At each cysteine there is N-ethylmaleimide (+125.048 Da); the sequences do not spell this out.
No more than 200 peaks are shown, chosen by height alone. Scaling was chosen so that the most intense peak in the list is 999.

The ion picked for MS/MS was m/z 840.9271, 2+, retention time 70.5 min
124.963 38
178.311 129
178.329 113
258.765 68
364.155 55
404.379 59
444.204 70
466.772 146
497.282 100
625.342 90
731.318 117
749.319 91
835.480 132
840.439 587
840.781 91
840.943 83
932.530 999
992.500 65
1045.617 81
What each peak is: 497.282 [y5], 625.342 [y7], 835.480 [y9], 932.530 [y10], 466.772 [y10^2+], 1045.617 [y11], 749.319 [b7], 731.318 [b7-18]
Best match: WGGDGYLPPIGAPPGAR (confidence 90%)
Theoretical neutral mass: 1679.8420 Da | Intensity explained: 56% | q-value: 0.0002

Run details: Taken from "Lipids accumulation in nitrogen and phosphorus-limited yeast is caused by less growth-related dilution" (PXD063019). Species in the dataset: Yarrowia lipolytica and Rhodotorula toruloides. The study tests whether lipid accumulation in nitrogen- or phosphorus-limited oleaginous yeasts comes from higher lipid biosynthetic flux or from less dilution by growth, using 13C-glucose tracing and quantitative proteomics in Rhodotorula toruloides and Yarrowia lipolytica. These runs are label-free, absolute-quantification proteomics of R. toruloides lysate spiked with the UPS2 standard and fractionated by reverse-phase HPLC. The sample: strain: IFO0880; material: cells; method: label-free data-dependent acquisition, Orbitrap Fusion Lumos. Peptides were produced with trypsin as the protease. Fragmentation: HCD.